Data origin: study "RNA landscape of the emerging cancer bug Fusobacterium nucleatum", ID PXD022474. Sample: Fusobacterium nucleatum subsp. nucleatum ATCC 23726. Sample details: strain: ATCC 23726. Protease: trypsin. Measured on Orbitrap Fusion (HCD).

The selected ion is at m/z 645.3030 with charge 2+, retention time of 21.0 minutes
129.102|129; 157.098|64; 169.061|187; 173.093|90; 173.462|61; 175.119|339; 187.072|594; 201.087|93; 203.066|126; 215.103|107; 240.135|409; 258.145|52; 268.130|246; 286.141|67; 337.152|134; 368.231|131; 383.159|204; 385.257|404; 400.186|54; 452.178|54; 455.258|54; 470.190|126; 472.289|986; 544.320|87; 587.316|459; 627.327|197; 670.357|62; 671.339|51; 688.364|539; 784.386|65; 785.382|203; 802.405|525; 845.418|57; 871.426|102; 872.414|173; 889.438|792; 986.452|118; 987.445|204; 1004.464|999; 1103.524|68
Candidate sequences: {"EGVDSNTDSPIR": "99%"}
Theoretical neutral mass: 1288.5895 Da | Precursor error: +1.5 ppm | Bonds covered: 9 of 11 | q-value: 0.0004 | From protein: Cell division protein FtsZ (ftsZ, D5RBA6) | Taxon: Fusobacterium nucleatum | Residues the ladder does not order: E1-G2, P10-I11
Identified fragments:
- y1, 175.12
- y3, 385.26
- y4, 472.29
- y5, 587.32
- y6, 688.36
- y7, 802.41
- y8, 889.44
- y9, 1004.46
- y10, 1103.52
- b2, 187.07
- b3, 286.14
- y3-NH3, 368.23
- y4-NH3, 455.26
- y6-H2O, 670.36
- y6-NH3, 671.34
- y7-NH3, 785.38
- y8-H2O, 871.43
- y8-NH3, 872.41
- y9-H2O, 986.45
- y9-NH3, 987.45
- b2-H2O, 169.06
- b3-H2O, 268.13
- b4-H2O, 383.16
- b5-H2O, 470.19
- a3, 258.15
- int GV-CO, 129.10
- int GV, 157.10
- int DS, 203.07
- int VD, 215.10